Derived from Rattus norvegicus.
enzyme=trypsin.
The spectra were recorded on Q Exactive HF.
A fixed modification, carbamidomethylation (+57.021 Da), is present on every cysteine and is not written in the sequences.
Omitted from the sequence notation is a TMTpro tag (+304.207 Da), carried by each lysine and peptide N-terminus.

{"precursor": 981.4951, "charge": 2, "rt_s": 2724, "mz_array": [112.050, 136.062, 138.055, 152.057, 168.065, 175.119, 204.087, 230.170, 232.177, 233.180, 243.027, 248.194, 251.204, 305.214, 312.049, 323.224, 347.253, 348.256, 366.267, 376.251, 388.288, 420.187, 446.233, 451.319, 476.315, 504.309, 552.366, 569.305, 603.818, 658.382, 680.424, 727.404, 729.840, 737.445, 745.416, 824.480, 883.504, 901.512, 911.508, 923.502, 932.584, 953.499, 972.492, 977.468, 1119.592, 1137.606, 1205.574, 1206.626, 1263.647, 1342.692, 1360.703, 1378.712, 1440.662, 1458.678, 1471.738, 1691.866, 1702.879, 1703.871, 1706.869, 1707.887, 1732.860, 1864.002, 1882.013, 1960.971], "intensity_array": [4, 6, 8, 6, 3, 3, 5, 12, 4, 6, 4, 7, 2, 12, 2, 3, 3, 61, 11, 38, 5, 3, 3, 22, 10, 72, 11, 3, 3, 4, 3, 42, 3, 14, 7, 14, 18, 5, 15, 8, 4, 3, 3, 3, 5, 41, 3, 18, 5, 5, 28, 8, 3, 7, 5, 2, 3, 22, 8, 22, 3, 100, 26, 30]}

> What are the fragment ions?
intact tag (305.214); a1 (348.256); b1 (376.251); y1 (451.319); a2 (476.315); b2 (504.309); y2 (552.366); y8^2 (569.305); y9-H3PO4^2 (603.818); b4 (658.382); y3 (680.424); b5-H3PO4 (727.404); y11^2 (729.840); y4 (737.445); y5 (824.480); y6 (911.508); b7-H3PO4 (953.499); precursor-H2O^2 (972.492); y8-H2O (1119.592); y8 (1137.606); y9-H3PO4 (1206.626); y10-H3PO4 (1263.647); y11-H3PO4 (1360.703); y11-H2O (1440.662); y11 (1458.678)

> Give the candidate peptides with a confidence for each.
{"AQPGS(+79.97)PESSGQTK": "very strong, 99%"}

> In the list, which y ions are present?
y1, y2, y3, y4, y5, y6, y8 and y11.

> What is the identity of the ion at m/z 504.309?
The peak at m/z 504.309 belongs to b2, i.e. the first 2 residues (AQ), charge 1+.

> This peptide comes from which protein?
Transcriptional regulating factor 1 (Trerf1, A0A0G2K2H9), residues 493 to 505.

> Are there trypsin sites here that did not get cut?
Zero missed sites.